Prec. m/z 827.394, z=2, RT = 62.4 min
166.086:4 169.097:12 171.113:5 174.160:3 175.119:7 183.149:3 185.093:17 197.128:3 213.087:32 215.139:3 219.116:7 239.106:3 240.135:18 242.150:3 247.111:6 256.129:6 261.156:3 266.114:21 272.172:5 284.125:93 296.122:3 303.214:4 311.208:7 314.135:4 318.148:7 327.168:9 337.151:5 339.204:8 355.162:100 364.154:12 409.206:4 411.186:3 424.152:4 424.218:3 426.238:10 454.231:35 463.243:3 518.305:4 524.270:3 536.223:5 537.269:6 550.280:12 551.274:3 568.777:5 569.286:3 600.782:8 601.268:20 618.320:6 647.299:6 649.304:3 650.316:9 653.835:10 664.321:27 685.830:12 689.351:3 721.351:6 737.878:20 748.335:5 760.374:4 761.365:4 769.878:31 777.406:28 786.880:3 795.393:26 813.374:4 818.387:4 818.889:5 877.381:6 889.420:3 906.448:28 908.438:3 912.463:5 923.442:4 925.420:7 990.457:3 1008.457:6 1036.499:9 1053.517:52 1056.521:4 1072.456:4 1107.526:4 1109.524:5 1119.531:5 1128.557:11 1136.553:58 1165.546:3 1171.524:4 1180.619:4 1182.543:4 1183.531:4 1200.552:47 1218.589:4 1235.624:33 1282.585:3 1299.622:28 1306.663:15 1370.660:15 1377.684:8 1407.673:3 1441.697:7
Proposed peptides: no peptide assigned
Precursor neutral mass: 1652.773 Da

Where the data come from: Digestion enzyme: trypsin. Acquisition was done on Q Exactive.